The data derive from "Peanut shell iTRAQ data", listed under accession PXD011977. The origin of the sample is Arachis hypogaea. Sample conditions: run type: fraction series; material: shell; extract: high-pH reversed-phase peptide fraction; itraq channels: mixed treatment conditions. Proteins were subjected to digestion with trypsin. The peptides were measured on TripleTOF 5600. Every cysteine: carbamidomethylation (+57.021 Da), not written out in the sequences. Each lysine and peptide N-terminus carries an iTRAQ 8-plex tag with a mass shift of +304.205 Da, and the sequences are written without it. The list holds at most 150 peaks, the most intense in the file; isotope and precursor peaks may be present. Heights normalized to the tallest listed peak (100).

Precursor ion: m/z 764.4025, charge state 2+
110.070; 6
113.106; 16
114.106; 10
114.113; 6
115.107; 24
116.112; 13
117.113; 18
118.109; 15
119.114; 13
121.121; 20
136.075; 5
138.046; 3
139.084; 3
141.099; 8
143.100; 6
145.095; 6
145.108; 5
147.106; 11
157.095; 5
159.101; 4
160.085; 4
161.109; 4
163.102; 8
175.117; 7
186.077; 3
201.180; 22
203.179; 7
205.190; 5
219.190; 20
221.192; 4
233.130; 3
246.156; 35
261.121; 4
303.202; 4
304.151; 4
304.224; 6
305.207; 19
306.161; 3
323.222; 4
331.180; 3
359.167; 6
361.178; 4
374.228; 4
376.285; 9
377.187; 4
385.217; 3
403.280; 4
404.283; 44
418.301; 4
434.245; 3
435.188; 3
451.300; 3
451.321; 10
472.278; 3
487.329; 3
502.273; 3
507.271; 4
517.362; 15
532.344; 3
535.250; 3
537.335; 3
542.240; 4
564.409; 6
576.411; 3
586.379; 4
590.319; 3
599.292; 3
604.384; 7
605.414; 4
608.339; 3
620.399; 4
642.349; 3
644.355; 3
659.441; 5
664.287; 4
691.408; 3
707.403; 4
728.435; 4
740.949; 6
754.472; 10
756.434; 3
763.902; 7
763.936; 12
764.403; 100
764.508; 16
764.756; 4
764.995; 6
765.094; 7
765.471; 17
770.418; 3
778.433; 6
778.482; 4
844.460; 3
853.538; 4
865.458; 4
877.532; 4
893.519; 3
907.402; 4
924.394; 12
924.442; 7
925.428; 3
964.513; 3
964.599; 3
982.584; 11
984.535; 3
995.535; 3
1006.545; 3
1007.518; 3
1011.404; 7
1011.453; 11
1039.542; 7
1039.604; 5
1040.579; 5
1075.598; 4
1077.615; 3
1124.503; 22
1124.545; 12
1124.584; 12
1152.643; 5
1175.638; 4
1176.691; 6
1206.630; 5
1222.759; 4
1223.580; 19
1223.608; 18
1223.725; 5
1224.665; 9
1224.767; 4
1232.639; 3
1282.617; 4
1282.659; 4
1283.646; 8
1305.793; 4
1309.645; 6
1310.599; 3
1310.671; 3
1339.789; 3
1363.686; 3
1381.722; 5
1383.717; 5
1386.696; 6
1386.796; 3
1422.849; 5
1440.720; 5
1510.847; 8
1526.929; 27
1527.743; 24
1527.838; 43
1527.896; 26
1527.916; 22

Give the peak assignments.
175.117 is y(1), 246.156 is y(2), 361.178 is y(3), 664.287 is y(6), 924.394 is y(8), 1011.453 is y(9), 1124.503 is y(10), 404.283 is b(1), 517.362 is b(2), 604.384 is b(3), 1282.659 is b(9), 586.379 is b(3)-H2O, 376.285 is a(1), 435.188 is internal SPYS, 136.075 is imm Y, 113.106 is reporter, 114.106 is reporter, 114.113 is reporter, 115.107 is reporter, 116.112 is reporter, 117.113 is reporter, 118.109 is reporter, 119.114 is reporter, 121.121 is reporter

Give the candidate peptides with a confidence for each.
VLSPYSSEDAR
Estimated probability: 0.99

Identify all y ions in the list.
y1, y2, y3, y6, y8, y9 and y10.

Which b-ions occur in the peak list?
b1, b2, b3 and b9.